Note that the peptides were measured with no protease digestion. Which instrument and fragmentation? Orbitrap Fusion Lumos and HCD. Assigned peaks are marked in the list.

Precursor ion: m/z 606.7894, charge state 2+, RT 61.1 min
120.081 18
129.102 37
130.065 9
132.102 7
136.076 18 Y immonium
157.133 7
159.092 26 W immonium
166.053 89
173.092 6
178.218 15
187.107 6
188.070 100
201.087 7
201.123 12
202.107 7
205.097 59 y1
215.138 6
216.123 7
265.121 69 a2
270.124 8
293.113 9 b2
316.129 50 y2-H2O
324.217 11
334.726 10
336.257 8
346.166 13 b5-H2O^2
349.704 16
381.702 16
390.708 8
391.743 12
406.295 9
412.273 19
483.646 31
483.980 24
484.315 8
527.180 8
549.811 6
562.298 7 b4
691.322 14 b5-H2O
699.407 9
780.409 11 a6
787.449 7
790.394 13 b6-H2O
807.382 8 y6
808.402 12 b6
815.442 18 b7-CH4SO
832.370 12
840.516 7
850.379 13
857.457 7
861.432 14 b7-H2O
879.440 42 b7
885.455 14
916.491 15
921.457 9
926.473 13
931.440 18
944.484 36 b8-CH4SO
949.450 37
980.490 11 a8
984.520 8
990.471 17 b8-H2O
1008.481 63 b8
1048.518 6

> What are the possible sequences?
EYIRM[Oxidation]VAEW (prob. 99%)

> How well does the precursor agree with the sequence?
The theoretical m/z is 606.7895, which gives an error of -0.2 ppm.

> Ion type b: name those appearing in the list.
b2, b4, b6, b7 and b8.

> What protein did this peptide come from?
E3 ubiquitin-protein ligase Itchy homolog (ITCH, Q96J02), residues 736 to 744.

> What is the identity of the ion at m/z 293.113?
The peak at m/z 293.113 is the ion b2, which here means the first 2 residues (EY), charge 1+.